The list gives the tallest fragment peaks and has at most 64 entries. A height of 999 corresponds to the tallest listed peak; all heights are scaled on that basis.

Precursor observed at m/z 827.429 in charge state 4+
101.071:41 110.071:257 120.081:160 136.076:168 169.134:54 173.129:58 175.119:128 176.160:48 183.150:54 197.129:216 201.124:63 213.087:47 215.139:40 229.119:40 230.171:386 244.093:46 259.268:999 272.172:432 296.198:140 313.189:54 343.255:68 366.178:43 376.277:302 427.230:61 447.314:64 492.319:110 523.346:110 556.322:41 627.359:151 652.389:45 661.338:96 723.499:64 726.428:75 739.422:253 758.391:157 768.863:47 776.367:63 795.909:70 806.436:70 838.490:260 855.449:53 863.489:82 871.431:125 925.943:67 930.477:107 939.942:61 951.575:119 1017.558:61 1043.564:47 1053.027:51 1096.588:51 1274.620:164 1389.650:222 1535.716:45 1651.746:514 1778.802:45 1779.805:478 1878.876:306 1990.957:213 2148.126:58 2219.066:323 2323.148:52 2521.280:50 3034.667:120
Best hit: (+229.16)-STAGDNRLGGDDFDQVIIDHLVSEFK(+229.16) - 90%
Formula: C139[13C]8H230N36[15N]2O48; Calculated monoisotopic mass: 3305.6934 Da; Bond coverage: 8 of 25; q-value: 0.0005; Neutral mass: 3305.687 Da
Peak annotations:
101.07,imm Q
110.07,imm H
120.08,imm F
230.17,whole tag
244.09,internal AGD
366.18,internal IDH
376.28,y1
523.35,y2
652.39,y3
661.34,b5
739.42,y4
838.49,y5
951.58,y6
1990.96,b17

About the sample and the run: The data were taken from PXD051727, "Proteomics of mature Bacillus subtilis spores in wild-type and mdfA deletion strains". Taxonomy: Bacillus subtilis PY79. Recorded for this sample: strain: PY79; material: mature spores; extract: high pH reversed-phase peptide fraction; fraction: 3. The sample was digested using trypsin. Mass spectrometer: Orbitrap Fusion.